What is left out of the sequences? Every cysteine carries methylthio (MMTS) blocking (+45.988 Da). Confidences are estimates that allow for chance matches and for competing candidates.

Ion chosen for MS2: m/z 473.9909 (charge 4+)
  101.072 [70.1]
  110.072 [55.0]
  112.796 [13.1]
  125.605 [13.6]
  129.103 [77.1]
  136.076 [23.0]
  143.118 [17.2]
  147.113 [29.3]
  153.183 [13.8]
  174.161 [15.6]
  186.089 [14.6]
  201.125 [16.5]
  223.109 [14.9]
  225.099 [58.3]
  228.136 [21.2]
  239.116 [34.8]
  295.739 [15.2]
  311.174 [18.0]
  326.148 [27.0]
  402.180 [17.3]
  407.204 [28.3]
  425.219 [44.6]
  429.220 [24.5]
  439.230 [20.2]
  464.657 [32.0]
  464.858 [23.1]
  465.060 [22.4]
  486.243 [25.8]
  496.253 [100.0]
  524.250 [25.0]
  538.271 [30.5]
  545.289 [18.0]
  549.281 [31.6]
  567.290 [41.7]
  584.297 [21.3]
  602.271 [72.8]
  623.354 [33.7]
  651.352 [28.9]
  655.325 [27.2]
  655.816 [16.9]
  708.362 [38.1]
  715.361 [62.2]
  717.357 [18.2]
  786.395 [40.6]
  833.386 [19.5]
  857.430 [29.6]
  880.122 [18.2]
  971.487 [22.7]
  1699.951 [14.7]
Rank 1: SHTVAAQGGINAALGNM[+15.9949]HK [99%]
Modifications: oxidation on M17
Precursor mass error: +1.2 ppm
Share of listed intensity explained: 64%
Bond coverage: 11 of 18
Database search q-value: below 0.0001
Protein: Succinate dehydrogenase [ubiquinone] flavoprotein subunit, mitochondrial (SDH1, Q00711)
Location: 89-107
Neutral mass: 1891.934 Da
Residues the ladder does not order: S1-H2, Q7-I10, G15-H18
Assigned peaks: 147.113 = y1 +K | 602.271 = y5 | 715.361 = y6 +L | 786.395 = y7 +A | 857.430 = y8 +A | 429.220 = y8++ | 971.487 = y9 +N | 486.243 = y9++ | 225.099 = b2 +SH | 326.148 = b3 +T | 425.219 = b4 +V | 496.253 = b5 +A | 567.290 = b6 +A | 129.103 = y1-H2O | 655.325 = y13-NH3++ | 407.204 = b4-H2O | 549.281 = b6-H2O | 186.089 = internal-QG | 201.125 = internal-TV | 228.136 = internal-IN | 239.116 = internal-HT | 101.072 = Q immonium | 110.072 = H immonium

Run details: Source organism: Saccharomyces cerevisiae. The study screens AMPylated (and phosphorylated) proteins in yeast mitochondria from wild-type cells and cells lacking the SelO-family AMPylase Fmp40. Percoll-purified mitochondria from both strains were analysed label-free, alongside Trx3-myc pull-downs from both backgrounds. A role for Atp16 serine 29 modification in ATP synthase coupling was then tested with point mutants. The sample: material: mitochondria; method: Orbitrap Exploris 480, DDA positive mode. Proteins were cut into peptides with trypsin.